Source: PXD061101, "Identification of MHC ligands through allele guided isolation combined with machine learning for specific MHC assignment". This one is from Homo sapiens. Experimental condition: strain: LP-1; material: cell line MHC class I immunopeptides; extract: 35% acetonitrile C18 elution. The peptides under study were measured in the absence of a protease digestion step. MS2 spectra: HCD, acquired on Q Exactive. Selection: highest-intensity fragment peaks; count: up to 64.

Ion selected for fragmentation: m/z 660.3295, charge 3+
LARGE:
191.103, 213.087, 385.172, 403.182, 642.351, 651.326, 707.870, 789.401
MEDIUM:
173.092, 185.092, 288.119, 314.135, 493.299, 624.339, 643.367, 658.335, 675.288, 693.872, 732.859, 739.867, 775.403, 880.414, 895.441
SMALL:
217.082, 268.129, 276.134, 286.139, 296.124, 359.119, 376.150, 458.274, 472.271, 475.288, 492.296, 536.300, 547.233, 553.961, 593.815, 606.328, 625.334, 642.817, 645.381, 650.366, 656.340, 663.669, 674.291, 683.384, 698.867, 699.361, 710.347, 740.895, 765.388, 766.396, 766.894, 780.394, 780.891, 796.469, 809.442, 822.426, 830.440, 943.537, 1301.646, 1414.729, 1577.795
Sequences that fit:
#1 VPRKSDLFQDDLYPDTA-(amid) (good, 90%)
PTMs: amidation on the C-terminus
Formula: C88H135N23O29
Monoisotopic mass: 1977.9796 Da
Error: -6.5 ppm
Intensity explained: 40%
Cleavages seen: 9 of 16
Measured neutral mass: 1977.967 Da
Order not fixed by the main ion series: V1-D6, P14-D15, T16-A17
Peaks accounted for: internal PDT-H2O = 296.124; internal PDT = 314.135; internal QDD = 359.119; internal YPD = 376.150; b8++ = 472.271; b9++ = 536.300; b10++ = 593.815; b11-NH3++ = 642.817; b11++ = 651.326; b6 = 683.384; b12-H2O++ = 698.867; b12-NH3++ = 699.361; b12++ = 707.870; b13-H2O++ = 780.394; b13-NH3++ = 780.891; b13++ = 789.401; b7 = 796.469; b15++ = 895.441; b8 = 943.537; b11 = 1301.646; b12 = 1414.729; b13 = 1577.795